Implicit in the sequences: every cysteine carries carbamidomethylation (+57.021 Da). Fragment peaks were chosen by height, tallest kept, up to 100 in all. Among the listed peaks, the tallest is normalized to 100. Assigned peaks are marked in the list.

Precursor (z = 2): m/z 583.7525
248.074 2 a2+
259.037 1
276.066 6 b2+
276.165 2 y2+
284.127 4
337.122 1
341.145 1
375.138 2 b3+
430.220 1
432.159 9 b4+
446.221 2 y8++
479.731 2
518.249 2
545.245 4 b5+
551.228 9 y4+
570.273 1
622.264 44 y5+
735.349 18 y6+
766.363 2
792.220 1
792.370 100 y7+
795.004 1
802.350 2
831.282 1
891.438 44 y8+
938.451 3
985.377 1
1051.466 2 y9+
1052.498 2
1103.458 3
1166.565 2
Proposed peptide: DCVGIACDTR
Confidence in the match: confident, 99%
Modifications: only the fixed ones | Elemental formula: C44H75N15O18S2 | Calculated monoisotopic mass: 1165.4856 Da | Cleavages seen: 7 of 9 | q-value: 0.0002 | Neutral mass: 1165.490 Da | Stretches of unproven order: C7-D8, T9-R10

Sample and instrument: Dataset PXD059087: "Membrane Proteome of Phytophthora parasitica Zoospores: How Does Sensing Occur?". This one is from Phytophthora nicotianae. Recorded for this sample: material: zoospore flagella membrane fraction; time: zoospore stage; medium: V8 liquid medium, then 2% water agar for 7 days, zoospores released in water; extract: membrane-enriched (Mem-PER), SDS-PAGE gel band in-gel tryptic digest. Peptides were generated by digestion with trypsin. The instrument was timsTOF Pro.